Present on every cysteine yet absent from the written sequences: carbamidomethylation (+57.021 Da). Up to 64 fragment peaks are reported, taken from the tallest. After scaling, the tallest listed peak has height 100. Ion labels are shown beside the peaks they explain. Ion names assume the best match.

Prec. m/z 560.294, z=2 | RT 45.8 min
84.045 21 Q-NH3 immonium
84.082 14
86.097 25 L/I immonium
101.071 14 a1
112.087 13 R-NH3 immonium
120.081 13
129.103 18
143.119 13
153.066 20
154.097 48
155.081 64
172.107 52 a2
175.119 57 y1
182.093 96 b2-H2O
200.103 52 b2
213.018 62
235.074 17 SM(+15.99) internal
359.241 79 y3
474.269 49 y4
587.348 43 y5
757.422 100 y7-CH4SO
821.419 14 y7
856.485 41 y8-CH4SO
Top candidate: QAVSM(+15.99)IDAIR (prob. 99%)
Formula: C46H82N14O16S; Calculated monoisotopic mass: 1118.5754 Da; Bonds covered: 6 of 9; Neutral mass: 1118.573 Da; Order not shown by the fragments: Q1-A2, S4-M5, A8-I9

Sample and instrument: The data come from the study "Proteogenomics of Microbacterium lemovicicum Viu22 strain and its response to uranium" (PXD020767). The origin of the sample is Microbacterium sp. LEw-1055. Sample conditions: strain: Viu22. Protease used: trypsin. What were the spectra measured on? Q Exactive HF.